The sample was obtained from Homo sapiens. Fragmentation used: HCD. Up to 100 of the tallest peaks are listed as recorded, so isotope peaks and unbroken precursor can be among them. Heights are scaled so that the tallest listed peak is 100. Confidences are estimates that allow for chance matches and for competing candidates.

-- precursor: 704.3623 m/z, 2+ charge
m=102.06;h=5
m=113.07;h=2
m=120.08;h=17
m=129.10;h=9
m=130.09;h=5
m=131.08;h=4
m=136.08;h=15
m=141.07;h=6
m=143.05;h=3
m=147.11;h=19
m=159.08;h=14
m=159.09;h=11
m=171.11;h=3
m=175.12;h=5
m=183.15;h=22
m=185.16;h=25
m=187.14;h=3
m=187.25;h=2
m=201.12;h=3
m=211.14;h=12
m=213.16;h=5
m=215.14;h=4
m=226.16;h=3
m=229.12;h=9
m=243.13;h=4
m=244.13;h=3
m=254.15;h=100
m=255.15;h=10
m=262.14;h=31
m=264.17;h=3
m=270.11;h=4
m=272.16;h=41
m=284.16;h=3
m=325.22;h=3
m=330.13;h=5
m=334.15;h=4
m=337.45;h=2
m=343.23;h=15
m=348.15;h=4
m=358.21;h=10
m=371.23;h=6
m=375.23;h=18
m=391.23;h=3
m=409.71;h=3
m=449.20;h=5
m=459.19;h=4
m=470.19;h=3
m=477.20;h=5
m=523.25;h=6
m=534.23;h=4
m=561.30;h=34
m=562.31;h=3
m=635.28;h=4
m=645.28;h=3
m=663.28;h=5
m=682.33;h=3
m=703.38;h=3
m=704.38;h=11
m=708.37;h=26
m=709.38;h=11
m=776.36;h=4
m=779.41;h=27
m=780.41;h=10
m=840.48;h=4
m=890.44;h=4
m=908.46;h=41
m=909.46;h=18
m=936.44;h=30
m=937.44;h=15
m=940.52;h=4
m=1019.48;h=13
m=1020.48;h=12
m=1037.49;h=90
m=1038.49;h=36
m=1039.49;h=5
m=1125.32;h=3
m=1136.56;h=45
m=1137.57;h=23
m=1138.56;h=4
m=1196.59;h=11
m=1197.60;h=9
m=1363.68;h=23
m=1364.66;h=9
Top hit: GTLVEEAFWIDK
Confidence: 0.99
Molecular formula: C66H98N14O20
Theoretical neutral mass: 1406.7082 Da
Error: +1.3 ppm
Share of listed intensity explained: 73%
Precursor neutral mass: 1406.710 Da
Peak annotations: 102.06 immonium E, 120.08 immonium F, 129.10 y1-H2O, 130.09 y1-NH3, 131.08 a2, 141.07 b2-H2O, 147.11 y1, 159.08 b2, 159.09 immonium W, 185.16 internal LV-CO, 187.14 internal TL-CO, 201.12 internal VE-CO, 213.16 internal LV, 215.14 internal TL, 229.12 internal VE, 244.13 y2-H2O, 254.15 b3-H2O, 255.15 b3-H2O isotope, 262.14 y2, 272.16 b3, 330.13 internal EEA, 334.15 internal FW, 343.23 a4, 348.15 internal EAF, 371.23 b4, 375.23 y3, 477.20 internal EEAF, 534.23 internal EAFW, 561.30 y4, 562.31 y4 isotope, 682.33 b7-H2O, 708.37 y5, 709.38 y5 isotope, 779.41 y6, 780.41 y6 isotope, 890.44 y7-H2O, 908.46 y7, 909.46 y7 isotope, 1019.48 y8-H2O, 1020.48 y8-H2O isotope, 1037.49 y8, 1038.49 y8 isotope, 1039.49 y8 2nd isotope, 1136.56 y9